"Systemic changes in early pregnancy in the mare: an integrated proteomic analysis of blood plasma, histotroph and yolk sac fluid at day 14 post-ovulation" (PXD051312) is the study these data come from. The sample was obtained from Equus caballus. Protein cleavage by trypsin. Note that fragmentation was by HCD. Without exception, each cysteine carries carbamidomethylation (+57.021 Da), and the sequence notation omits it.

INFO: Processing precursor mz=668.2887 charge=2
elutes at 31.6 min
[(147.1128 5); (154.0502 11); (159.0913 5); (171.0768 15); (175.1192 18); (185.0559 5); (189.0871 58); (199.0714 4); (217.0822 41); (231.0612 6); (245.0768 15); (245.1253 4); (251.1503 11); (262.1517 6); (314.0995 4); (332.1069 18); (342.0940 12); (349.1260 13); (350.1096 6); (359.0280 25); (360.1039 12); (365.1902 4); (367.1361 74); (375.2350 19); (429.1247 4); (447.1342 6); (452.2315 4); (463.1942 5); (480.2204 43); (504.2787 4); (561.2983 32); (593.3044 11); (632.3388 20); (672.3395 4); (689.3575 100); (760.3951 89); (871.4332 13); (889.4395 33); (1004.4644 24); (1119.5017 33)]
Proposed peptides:
  SEDDEAGAGELSR (confidence 0.99)
PTMs: none | Bonds covered: 11 of 12 | Source protein: DNA replication licensing factor MCM7 (MCM7, F7C432) | Protein positions: 309-321 | Organism: Equus caballus | Measured neutral mass: 1334.563 Da
Interpreted peaks: 175.1192 is y1, 189.0871 is a2, 199.0714 is b2-H2O, 217.0822 is b2, 231.0612 is internal DD, 245.0768 is internal ED, 245.1253 is y2-NH3, 262.1517 is y2, 314.0995 is b3-H2O, 332.1069 is b3, 342.0940 is internal EDD-H2O, 360.1039 is internal EDD, 375.2350 is y3, 429.1247 is b4-H2O, 447.1342 is b4, 504.2787 is y4, 561.2983 is y5, 632.3388 is y6, 689.3575 is y7, 760.3951 is y8, 871.4332 is y9-H2O, 889.4395 is y9, 1004.4644 is y10, 1119.5017 is y11